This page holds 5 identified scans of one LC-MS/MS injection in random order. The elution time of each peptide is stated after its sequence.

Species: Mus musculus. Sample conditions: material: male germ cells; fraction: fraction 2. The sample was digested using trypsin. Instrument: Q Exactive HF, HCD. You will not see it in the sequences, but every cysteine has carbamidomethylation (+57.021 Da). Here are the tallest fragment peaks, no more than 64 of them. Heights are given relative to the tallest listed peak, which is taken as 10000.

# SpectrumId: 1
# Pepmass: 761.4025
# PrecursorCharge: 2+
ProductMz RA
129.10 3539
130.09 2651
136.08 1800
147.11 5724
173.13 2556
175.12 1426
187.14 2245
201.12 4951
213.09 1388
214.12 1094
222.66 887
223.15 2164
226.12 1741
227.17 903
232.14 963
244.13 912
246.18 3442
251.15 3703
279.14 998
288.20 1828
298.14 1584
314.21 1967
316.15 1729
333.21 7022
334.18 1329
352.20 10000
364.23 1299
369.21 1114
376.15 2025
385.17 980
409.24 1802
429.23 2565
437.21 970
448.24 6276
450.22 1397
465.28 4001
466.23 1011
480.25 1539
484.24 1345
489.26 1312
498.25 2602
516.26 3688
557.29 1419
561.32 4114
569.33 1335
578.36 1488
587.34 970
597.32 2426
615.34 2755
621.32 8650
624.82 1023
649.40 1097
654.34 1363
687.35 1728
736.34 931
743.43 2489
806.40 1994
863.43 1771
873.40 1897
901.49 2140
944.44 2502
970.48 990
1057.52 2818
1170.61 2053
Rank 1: TIHLLAHDPDYVK
Confidence: high, 99%
Peak annotations: 352.20 -> b_3; 621.32 -> y_5; 147.11 -> y_1; 465.28 -> b_4; 251.15 -> int IH; 129.10 -> y_1-H2O; 246.18 -> y_2; 1057.52 -> y_9; 130.09 -> y_1-NH3; 944.44 -> y_8; 187.14 -> a_2; 223.15 -> int IH-CO; 901.49 -> b_8; 1170.61 -> y_10; 376.15 -> int PDY; 873.40 -> y_7; 409.24 -> y_3; 136.08 -> imm. Y; 578.36 -> b_5; 557.29 -> b_10++; 213.09 -> int DP; 654.34 -> y_11++; 334.18 -> b_3-H2O; 364.23 -> int IHL; 649.40 -> b_6; 437.21 -> y_7++; 736.34 -> y_6; 227.17 -> int LL
Recorded at 41.6 min

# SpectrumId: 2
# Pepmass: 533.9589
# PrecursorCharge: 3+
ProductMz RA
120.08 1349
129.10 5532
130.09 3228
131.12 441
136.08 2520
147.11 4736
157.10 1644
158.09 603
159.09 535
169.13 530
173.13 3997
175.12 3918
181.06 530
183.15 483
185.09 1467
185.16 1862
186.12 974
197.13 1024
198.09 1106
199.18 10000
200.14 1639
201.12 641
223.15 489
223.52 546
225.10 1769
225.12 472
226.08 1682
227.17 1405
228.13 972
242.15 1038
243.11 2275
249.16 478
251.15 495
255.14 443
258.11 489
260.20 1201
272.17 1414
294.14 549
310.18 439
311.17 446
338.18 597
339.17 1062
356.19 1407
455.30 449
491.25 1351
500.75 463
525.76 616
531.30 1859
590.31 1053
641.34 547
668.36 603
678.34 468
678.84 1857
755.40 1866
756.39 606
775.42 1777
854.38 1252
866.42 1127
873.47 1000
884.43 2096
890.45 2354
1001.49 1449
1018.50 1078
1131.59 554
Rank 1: LIQNIQN(+0.98)GKENSIK
Confidence: high, 99%
Peak annotations: 199.18 -> a_2; 129.10 -> y_1-H2O; 147.11 -> y_1; 130.09 -> y_1-NH3; 890.45 -> y_8; 678.84 -> y_12-NH3++; 775.42 -> y_7; 1001.49 -> y_9-NH3; 356.19 -> int IQN; 227.17 -> b_2; 260.20 -> y_2; 1018.50 -> y_9; 590.31 -> y_5; 1131.59 -> y_10; 678.34 -> y_12-H2O++; 500.75 -> y_9-H2O++
Recorded at 29.6 min

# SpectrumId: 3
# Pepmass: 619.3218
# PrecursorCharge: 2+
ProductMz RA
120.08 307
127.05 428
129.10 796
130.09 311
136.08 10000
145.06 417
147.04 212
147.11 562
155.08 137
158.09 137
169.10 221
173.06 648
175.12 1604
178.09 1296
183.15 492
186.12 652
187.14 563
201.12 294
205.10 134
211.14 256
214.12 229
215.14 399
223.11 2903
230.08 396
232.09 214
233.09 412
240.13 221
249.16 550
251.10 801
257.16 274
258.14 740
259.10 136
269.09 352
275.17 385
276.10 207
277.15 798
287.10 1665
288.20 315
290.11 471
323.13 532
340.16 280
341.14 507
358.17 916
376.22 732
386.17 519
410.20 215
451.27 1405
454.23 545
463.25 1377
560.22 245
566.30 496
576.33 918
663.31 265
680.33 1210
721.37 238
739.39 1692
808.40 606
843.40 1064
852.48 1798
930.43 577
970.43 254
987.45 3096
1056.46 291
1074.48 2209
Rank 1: GN(+0.98)NVLYISTQK
Confidence: high, 98%
Peak annotations: 136.08 -> imm. Y; 852.48 -> y_7; 739.39 -> y_6; 287.10 -> b_3; 463.25 -> y_4; 576.33 -> y_5; 358.17 -> a_4; 277.15 -> int LY; 129.10 -> y_1-H2O; 258.14 -> y_2-NH3; 376.22 -> y_3; 186.12 -> int NV-CO; 173.06 -> b_2; 147.11 -> y_1; 249.16 -> int LY-CO; 386.17 -> b_4; 145.06 -> a_2; 230.08 -> int N(+0.98)N; 275.17 -> y_2; 269.09 -> b_3-H2O; 130.09 -> y_1-NH3; 201.12 -> int IS; 257.16 -> y_2-H2O; 214.12 -> int NV; 259.10 -> a_3
Recorded at 43.8 min

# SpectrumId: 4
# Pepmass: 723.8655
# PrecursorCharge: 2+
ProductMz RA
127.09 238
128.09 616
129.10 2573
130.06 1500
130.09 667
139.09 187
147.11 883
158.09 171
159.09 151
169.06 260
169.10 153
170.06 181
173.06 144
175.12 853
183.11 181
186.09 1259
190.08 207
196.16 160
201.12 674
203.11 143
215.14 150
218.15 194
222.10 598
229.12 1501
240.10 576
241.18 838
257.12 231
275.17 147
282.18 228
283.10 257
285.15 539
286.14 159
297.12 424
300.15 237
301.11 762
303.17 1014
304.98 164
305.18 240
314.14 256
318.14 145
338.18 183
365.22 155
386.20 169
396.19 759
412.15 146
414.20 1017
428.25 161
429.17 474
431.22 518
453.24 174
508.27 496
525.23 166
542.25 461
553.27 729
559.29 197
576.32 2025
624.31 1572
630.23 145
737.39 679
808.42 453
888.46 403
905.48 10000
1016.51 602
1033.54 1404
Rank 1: LN(+0.98)GQQPALASQYR
Confidence: high, 98%
Peak annotations: 905.48 -> y_8; 624.31 -> y_5; 229.12 -> b_2; 1033.54 -> y_9; 186.09 -> int GQ; 414.20 -> b_4; 175.12 -> y_1; 301.11 -> int N(+0.98)GQ; 396.19 -> b_4-H2O; 553.27 -> y_4; 737.39 -> y_6; 201.12 -> a_2; 1016.51 -> y_9-NH3; 508.27 -> y_9-H2O++; 429.17 -> int N(+0.98)GQQ; 542.25 -> b_5; 808.42 -> y_7; 888.46 -> y_8-NH3; 314.14 -> int GQQ; 257.12 -> int QQ; 282.18 -> int PAL; 338.18 -> y_2; 453.24 -> y_8++; 158.09 -> y_1-NH3; 386.20 -> a_4; 525.23 -> b_5-NH3; 286.14 -> b_3; 169.10 -> int PA; 173.06 -> int N(+0.98)G
Recorded at 36.5 min

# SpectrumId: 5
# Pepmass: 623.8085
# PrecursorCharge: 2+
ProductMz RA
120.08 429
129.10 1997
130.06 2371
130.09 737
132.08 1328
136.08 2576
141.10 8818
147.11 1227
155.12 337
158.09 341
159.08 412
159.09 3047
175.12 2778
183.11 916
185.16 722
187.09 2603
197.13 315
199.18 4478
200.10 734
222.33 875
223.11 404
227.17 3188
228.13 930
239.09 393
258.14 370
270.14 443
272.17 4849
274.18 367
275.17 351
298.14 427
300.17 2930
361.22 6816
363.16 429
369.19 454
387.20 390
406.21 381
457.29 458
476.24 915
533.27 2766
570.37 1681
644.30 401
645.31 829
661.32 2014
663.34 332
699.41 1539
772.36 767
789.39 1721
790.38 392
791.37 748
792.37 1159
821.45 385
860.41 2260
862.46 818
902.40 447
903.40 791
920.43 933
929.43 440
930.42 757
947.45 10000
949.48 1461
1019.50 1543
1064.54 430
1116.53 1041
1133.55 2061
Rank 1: LWSAQQGN(+0.98)SVR
Confidence: high, 98%
Peak annotations: 947.45 -> y_9; 361.22 -> y_3; 272.17 -> a_2; 159.09 -> imm. W; 300.17 -> b_2; 175.12 -> y_1; 533.27 -> y_5; 860.41 -> y_8; 661.32 -> y_6; 789.39 -> y_7; 476.24 -> y_4; 772.36 -> y_7-NH3; 930.42 -> y_9-NH3; 200.10 -> int AQ; 369.19 -> b_3-H2O; 929.43 -> y_9-H2O; 159.08 -> int SA; 644.30 -> y_6-NH3; 387.20 -> b_3; 274.18 -> y_2; 158.09 -> y_1-NH3
Recorded at 33.5 min